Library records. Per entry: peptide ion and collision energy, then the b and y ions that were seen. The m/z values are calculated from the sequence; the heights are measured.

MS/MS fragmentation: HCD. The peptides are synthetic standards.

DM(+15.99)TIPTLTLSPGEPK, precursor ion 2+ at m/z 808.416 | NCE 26
[
(147.113 1%) y1
(244.166 5%) y2
(263.070 19%) b2
(364.117 29%) b3
(373.208 1%) y3
(430.230 1%) y4
(477.201 9%) b4
(527.282 13%) y5
(570.319 5%) y11^2+
(574.254 1%) b5
(614.314 6%) y6
(626.861 1%) y12^2+
(675.302 1%) b6
(727.398 2%) y7
(788.386 1%) b7
(828.446 5%) y8
(889.434 1%) b8
(941.530 2%) y9
(1002.518 1%) b9
(1042.578 2%) y10
(1089.550 1%) b10
(1139.631 100%) y11
(1252.715 2%) y12
(1353.762 3%) y13
(1372.667 1%) b13
]

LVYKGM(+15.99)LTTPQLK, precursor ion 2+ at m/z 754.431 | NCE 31
[
(147.113 60%) y1
(213.160 67%) b2
(260.197 29%) y2
(376.223 14%) b3
(388.255 5%) y3
(485.308 100%) y4
(504.318 7%) b4
(561.340 5%) b5
(566.823 61%) y10^2+
(586.356 17%) y5
(624.836 3%) b11^2+
(648.355 92%) y11^2+
(681.378 4%) b12^2+
(687.404 21%) y6
(697.889 13%) y12^2+
(708.375 6%) b6
(800.488 15%) y7
(821.459 7%) b7
(922.507 5%) b8
(947.523 7%) y8
(1004.544 63%) y9
(1023.554 13%) b9
(1132.639 13%) y10
(1248.666 4%) b11
(1295.703 11%) y11
]

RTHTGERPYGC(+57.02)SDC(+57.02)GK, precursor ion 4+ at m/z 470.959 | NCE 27
[
(147.113 10%) y1
(198.111 26%) b3^2+
(204.134 12%) y2
(248.635 17%) b4^2+
(258.156 5%) b2
(277.146 6%) b5^2+
(283.616 5%) y5^2+
(341.667 2%) b6^2+
(363.631 6%) y6^2+
(364.165 48%) y3
(366.853 2%) b9^3+
(385.860 7%) b10^3+
(392.142 2%) y7^2+
(395.215 60%) b3
(419.718 7%) b7^2+
(439.204 13%) b11^3+
(468.214 4%) b12^3+
(479.192 13%) y4
(496.207 27%) y13^3+
(506.557 45%) b13^3+
(522.200 4%) y9^2+
(541.893 4%) y14^3+
(549.776 6%) b9^2+
(566.224 31%) y5
(578.286 17%) b10^2+
(578.907 2%) b15^3+
(600.250 7%) y10^2+
(658.302 17%) b11^2+
(664.772 17%) y11^2+
(693.282 100%) y12^2+
(701.818 7%) b12^2+
(726.255 9%) y6
(743.806 69%) y13^2+
(759.331 21%) b13^2+
(783.276 9%) y7
(946.339 2%) y8
(1043.392 3%) y9
]